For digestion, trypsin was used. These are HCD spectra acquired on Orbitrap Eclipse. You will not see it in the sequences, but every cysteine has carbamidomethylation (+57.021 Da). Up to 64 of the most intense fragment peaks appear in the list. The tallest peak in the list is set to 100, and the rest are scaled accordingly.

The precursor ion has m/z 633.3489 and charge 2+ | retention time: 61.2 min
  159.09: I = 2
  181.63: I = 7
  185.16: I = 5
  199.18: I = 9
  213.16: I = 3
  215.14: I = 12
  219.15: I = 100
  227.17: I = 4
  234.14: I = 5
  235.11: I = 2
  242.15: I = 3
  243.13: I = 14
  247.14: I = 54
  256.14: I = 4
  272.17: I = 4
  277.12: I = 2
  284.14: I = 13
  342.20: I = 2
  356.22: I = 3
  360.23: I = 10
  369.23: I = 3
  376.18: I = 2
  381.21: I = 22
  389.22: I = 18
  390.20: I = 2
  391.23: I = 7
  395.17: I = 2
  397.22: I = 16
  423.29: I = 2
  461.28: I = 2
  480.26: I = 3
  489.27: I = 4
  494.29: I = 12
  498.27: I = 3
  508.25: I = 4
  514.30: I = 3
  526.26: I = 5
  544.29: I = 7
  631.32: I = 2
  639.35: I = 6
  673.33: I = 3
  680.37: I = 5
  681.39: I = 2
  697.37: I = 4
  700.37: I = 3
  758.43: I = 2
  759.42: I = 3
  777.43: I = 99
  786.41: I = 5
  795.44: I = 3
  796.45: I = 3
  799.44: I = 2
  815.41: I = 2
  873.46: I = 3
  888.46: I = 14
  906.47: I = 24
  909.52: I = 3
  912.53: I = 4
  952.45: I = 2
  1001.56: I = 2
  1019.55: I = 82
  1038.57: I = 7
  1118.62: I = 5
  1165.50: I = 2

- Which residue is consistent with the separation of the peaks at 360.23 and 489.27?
  The two peaks differ by 129.04; this matches glutamate (E), residue mass 129.04.

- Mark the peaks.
  234.14 y2 +SK
381.21 y3 +F
494.29 y4 +I
680.37 y5 +W
777.43 y6 +P
389.22 y6 2+
906.47 y7 +E
1019.55 y8 +L
1118.62 y9 +V
247.14 b2 +FV
360.23 b3 +L
489.27 b4 +E
759.42 y6-H2O
888.46 y7-H2O
219.15 a2
461.28 a4
185.16 VL-CO internal
213.16 VL internal
215.14 LE-CO internal
243.13 LE internal
256.14 PW-CO internal
284.14 PW internal
342.20 VLE internal
397.22 PWI internal
526.26 LEPW internal
544.29 PWIF internal
631.32 PWIFS internal
159.09 immonium W

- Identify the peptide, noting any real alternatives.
  FVLEPWIFSK (very high, 99%)

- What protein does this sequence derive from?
  Uncharacterized glycosyl hydrolase YBR056W (YBR056W, P38081), residues 55 to 64.

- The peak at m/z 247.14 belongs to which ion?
  The peak at m/z 247.14 is assigned to b2, which represents the first 2 residues (FV), charge 1+.